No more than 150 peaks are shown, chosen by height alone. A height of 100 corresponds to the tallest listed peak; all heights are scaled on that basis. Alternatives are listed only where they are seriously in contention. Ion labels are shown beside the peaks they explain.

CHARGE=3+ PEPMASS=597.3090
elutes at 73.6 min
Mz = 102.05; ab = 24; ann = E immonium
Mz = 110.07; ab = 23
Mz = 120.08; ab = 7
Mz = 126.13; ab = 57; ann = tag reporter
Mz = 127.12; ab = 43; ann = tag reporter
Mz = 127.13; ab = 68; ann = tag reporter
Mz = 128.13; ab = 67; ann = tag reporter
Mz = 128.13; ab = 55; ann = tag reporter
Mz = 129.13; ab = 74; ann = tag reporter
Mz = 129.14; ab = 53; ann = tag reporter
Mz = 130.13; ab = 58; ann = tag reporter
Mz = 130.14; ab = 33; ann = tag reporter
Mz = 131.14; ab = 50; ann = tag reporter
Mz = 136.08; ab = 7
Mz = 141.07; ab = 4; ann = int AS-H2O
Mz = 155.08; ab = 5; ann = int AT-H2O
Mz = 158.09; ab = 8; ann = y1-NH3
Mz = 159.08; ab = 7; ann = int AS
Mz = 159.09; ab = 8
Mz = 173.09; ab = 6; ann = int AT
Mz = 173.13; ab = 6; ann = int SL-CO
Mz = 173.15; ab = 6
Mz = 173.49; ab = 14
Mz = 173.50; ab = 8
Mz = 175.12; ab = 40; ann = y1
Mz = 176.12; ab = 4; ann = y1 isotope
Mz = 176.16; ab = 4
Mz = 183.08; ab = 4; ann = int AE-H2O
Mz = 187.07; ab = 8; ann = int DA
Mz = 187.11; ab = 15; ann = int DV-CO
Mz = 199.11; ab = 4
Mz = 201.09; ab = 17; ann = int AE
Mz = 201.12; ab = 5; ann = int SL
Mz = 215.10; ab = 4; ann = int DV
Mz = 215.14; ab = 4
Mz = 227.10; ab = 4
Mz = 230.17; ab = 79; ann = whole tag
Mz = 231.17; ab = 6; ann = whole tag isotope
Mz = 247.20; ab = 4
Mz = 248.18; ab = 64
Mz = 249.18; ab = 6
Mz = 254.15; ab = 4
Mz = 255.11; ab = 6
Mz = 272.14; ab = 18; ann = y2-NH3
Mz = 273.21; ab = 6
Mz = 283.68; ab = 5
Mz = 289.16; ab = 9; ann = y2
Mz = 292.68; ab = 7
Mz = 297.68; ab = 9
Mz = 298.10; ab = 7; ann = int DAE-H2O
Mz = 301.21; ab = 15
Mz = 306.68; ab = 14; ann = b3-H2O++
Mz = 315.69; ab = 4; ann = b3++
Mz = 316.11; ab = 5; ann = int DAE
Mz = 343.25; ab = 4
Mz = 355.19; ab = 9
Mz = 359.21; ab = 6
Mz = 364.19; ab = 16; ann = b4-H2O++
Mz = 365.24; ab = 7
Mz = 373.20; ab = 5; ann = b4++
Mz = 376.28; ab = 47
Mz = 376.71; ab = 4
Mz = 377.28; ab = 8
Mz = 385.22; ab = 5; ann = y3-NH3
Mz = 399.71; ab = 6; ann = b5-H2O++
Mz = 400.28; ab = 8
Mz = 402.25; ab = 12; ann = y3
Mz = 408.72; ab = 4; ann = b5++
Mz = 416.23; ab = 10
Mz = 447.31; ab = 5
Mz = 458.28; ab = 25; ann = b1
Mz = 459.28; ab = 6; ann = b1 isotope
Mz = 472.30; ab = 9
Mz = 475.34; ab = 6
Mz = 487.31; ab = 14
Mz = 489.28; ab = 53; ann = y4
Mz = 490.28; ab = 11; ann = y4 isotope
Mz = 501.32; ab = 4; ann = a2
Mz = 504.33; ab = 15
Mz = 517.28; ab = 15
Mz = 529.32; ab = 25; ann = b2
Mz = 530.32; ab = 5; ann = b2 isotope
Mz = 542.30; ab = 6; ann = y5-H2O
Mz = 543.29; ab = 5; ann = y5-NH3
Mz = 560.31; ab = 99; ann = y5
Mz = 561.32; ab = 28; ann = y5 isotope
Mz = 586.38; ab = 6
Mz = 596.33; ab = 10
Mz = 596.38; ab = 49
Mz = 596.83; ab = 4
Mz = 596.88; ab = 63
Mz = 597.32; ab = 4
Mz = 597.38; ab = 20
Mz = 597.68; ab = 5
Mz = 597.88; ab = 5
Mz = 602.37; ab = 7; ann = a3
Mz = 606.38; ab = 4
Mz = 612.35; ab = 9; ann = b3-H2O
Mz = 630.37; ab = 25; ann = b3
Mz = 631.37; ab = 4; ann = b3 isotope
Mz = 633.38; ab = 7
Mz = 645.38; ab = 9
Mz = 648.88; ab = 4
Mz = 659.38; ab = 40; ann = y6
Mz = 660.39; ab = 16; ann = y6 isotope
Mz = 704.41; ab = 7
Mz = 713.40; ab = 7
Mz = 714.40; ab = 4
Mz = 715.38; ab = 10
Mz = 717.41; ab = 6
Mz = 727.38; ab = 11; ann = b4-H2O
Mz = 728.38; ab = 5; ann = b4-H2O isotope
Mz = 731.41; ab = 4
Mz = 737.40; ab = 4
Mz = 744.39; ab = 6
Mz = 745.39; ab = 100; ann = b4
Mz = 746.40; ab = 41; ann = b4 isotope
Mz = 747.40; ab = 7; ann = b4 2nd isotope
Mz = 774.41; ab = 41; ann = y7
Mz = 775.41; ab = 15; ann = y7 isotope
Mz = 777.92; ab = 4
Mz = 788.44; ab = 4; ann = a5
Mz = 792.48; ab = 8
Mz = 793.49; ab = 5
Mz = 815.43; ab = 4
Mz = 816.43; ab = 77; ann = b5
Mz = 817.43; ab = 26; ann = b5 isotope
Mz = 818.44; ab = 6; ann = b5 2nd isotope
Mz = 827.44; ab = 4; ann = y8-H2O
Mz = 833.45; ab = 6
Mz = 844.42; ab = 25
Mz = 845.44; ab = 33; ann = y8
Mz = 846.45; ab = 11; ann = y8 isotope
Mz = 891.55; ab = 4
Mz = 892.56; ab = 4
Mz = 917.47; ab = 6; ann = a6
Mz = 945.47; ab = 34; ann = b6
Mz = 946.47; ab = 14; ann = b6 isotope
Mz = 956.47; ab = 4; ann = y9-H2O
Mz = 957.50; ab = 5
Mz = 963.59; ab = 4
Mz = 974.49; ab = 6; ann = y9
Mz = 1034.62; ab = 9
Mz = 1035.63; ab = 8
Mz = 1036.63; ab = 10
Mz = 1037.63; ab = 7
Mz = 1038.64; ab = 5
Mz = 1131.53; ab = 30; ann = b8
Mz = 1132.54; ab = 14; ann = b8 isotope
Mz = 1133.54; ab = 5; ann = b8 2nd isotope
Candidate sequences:
1. [+229.1629]-K[+100.0160]ATDAEADVASLNR (0.90)
Molecular formula: C71[13C]4H125N20[15N]O29; Monoisotopic mass: 1788.9057 Da; Explained intensity: 71%; Backbone bonds with an ion: 13 of 13; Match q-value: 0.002; Measured neutral mass: 1788.905 Da; Residues whose order the peaks leave open: none

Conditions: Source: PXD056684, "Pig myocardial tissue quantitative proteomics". The sample comes from Sus scrofa domesticus. Sample conditions: strain: Large White; material: myocardial tissue. Proteins were cut into peptides with trypsin. Mass spectrometer: Orbitrap Fusion. Fragmentation method: HCD.